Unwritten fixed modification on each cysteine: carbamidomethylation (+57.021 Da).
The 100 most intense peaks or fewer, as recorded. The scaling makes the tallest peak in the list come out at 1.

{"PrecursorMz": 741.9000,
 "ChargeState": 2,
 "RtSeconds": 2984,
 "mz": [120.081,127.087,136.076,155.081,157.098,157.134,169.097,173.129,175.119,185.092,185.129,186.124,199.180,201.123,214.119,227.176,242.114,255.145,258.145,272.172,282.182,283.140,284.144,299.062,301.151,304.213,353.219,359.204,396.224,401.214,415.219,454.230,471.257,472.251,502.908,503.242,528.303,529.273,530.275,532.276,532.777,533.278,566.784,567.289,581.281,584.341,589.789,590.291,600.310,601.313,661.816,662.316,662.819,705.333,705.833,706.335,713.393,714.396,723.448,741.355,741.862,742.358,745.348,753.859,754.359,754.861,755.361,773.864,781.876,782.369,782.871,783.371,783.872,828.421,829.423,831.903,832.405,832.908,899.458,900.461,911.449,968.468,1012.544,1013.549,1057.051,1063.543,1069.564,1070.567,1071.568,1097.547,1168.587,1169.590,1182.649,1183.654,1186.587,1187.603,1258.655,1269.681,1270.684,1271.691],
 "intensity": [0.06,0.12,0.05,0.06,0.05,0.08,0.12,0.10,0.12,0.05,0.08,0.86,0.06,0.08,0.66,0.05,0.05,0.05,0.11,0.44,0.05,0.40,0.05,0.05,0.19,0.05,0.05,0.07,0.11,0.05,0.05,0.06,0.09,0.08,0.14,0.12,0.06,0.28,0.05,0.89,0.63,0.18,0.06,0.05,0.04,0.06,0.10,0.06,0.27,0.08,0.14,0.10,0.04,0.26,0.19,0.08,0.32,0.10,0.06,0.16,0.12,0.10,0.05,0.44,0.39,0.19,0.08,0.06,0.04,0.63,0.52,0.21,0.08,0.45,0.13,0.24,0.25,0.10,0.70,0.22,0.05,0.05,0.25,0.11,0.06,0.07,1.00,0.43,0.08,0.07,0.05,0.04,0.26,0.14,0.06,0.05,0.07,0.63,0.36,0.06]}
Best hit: NVSLGLADLAGAEPR (confidence 99%)
Theoretical neutral mass: 1481.7838 Da
Precursor mass error: +1.1 ppm
Explained intensity: 53%
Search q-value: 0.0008
Taxon: Synechocystis sp.
Precursor neutral mass: 1481.785 Da
Specificity: one end was not made by the enzyme
Residues whose order the peaks leave open: N1-V2
Marked peaks: int LA-CO at 157.13 | int SL-CO at 173.13 | y(1) at 175.12 | int LA at 185.13 | a(2) at 186.12 | int SL at 201.12 | b(2) at 214.12 | y(2)-NH3 at 255.15 | int SLG at 258.15 | y(2) at 272.17 | b(3)-H2O at 283.14 | b(3)-H2O M+1 at 284.14 | b(3) at 301.15 | b(4)-H2O at 396.22 | y(3) at 401.21 | b(5)-NH3 at 454.23 | b(5) at 471.26 | y(4) at 472.25 | y(5) at 529.27 | y(5) M+1 at 530.28 | b(6) at 584.34 | y(6) at 600.31 | y(6) M+1 at 601.31 | y(7) at 713.39 | y(7) M+1 at 714.40 | y(8) at 828.42 | y(8) M+1 at 829.42 | y(9) at 899.46 | y(9) M+1 at 900.46 | y(10) at 1012.54 | y(10) M+1 at 1013.55 | y(11) at 1069.56 | y(11) M+1 at 1070.57 | y(11) M+2 at 1071.57 | y(12) at 1182.65 | y(12) M+1 at 1183.65 | y(13) at 1269.68 | y(13) M+1 at 1270.68 | y(13) M+2 at 1271.69

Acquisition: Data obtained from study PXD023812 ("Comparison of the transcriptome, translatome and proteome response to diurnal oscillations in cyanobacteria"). The sample material stems from Synechocystis sp. PCC 6803 substr. GT-I. Recorded for this sample: strain: PCC 6803 substrain GT-I; material: cells; medium: BG-11; setting: turbidostat photobioreactor, artificial day-night light regime, 7% CO2. The enzyme used for digestion was trypsin. Fragmentation was carried out by HCD, with Q Exactive HF as the instrument.